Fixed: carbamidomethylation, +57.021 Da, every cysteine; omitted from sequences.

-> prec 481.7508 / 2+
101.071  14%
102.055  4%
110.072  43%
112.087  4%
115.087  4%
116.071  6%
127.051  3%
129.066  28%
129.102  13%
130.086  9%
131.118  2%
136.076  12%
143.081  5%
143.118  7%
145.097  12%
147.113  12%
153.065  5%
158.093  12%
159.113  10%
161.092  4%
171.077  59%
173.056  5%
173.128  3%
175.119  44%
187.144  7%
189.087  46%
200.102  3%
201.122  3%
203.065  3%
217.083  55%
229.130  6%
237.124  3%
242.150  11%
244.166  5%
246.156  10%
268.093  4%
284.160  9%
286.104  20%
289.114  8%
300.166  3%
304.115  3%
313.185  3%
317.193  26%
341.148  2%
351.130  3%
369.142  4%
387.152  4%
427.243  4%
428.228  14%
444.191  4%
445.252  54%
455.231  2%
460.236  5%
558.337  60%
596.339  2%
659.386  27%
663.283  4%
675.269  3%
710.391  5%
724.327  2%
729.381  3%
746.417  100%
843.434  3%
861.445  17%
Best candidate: TDSTLQAAR - firm, 99%
Chemical formula: C38H67N13O16
Calculated mass: 961.4829 Da
Mass error: +4.3 ppm
Matched intensity: 64%
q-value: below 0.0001
From protein: biotin--[biotin carboxyl-carrier protein] ligase (HMPREF9195_01810, A0AA87NPS2)
Precursor neutral mass: 961.487 Da
Order not shown by the fragments: none
Peaks accounted for:
175.119: y1 +R
246.156: y2 +A
317.193: y3 +A
445.252: y4 +Q
558.337: y5 +L
659.386: y6 +T
746.417: y7 +S
861.445: y8 +D
217.083: b2 +TD
304.115: b3 +S
158.093: y1-NH3
229.130: y2-NH3
300.166: y3-NH3
427.243: y4-H2O
428.228: y4-NH3
843.434: y8-H2O
286.104: b3-H2O
387.152: b4-H2O
189.087: a2
115.087: int. AA-CO
143.081: int. AA
200.102: int. QA
203.065: int. DS
242.150: int. LQ
313.185: int. LQA
101.071: Q immonium
112.087: R-NH3 immonium

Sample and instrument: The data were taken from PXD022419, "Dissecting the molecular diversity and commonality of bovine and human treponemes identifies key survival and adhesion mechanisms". Experimental condition: material: cell pellet. Protease used: trypsin. The mass spectrometer was Q Exactive.